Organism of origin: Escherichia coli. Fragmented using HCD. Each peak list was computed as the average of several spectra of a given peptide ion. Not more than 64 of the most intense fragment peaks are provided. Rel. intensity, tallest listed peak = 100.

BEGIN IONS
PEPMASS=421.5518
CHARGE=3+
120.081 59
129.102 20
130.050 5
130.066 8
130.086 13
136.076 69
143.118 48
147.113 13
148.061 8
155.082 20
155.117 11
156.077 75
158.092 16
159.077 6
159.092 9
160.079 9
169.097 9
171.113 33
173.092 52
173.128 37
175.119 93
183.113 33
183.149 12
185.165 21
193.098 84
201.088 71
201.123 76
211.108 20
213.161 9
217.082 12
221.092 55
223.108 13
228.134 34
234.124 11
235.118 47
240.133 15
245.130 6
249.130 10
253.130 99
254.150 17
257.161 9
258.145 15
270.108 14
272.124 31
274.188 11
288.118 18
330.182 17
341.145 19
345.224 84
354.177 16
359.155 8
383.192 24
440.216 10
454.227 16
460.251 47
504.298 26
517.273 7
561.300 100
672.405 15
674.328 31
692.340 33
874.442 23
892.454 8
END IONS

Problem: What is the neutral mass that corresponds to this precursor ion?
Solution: M = (m/z − 1.00728) × 3 = 1261.634 Da.

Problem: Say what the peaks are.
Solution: 561.300: y5, 175.119: y1, 345.224: y3, 201.088: b2, 173.092: a2, 460.251: y4, 692.340: y6, 272.124: b3, 674.328: y6-H2O, 874.442: y8-H2O, 288.118: internal-TDA, 158.092: y1-NH3, 240.133: internal-AVS-H2O, 258.145: internal-AVS, 270.108: internal-TDA-H2O, 274.188: y2, 440.216: b5-H2O, 257.161: y2-NH3, 892.454: y8

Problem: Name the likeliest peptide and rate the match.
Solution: AEAVSIMTDAVR
Posterior probability: 99%
Next best: none in contention

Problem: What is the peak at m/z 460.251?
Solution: The annotation at m/z 460.251 is y4, which stands for the last 4 residues (DAVR), charge 1+.